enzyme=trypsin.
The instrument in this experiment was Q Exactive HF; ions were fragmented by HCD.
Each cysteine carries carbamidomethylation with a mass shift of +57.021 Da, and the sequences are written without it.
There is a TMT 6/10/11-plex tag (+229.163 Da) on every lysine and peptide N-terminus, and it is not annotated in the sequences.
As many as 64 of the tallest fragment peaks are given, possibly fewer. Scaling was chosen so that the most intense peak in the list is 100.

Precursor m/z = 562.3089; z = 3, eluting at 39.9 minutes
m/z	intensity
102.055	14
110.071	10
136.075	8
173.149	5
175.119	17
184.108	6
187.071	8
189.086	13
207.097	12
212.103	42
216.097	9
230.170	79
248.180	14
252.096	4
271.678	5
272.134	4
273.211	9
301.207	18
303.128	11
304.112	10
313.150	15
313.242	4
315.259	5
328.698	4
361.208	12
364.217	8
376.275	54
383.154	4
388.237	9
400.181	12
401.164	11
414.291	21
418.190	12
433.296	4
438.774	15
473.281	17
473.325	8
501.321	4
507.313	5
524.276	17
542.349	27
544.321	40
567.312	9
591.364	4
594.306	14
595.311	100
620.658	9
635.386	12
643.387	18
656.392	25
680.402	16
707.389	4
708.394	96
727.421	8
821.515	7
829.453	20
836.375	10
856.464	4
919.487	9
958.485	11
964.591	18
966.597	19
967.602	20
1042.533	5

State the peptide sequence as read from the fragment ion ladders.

Precursor m/z = 562.3089, charge = 3+, neutral mass = 1683.905 Da.

y ions: C-terminus first, starting mass water plus a proton (19.018):
y1 175.119: +156.101 = R
y(n) 473.281: +298.162 = a gap, left open
y(n) 544.321: +71.040 = A
y(n) 643.387: +99.066 = V
y(n) 829.453: +186.066 = maybe W, or A + D, or E + G; order not shown
y(n) 958.485: +129.032 = E
Difference between MH+ and the last y ion: 726.43 = a gap, left open

b-ion series, N-terminus onward, starting at 1.007 (a proton):
b1 301.207: +300.200 = A with the terminal +229.16
b2 414.291: +113.084 = L/I
b3 542.349: +128.058 = Q
b4 656.392: +114.043 = N
b5 727.421: +71.029 = A
b6 856.464: +129.043 = E
b(n) 1042.533: +186.069 = maybe W, or A + D, or E + G; order not shown

These singly charged ions give only part of the sequence: ALQNAE[186.069 Da]VA[298.162 Da]R. Any L could be I.

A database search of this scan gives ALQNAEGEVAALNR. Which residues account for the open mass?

186.069 = GE (calculated 186.064)
298.162 = ALN (calculated 298.164)
Whole peptide: calculated 1683.911 Da, measured 1683.905.

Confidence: 99%
Ions assigned:
- y1 +R, 175.119
- y4 +ALN, 473.281
- y5 +A, 544.321
- y6 +V, 643.387
- y8 +GE, 829.453
- y9 +E, 958.485
- b1 +A, 301.207
- b2 +L, 414.291
- b3 +Q, 542.349
- b4 +N, 656.392
- b5 +A, 727.421
- b6 +E, 856.464
- b8 +GE, 1042.533
- y2-NH3, 272.134
- a1, 273.211
- imm E, 102.055
- tag ion, 230.170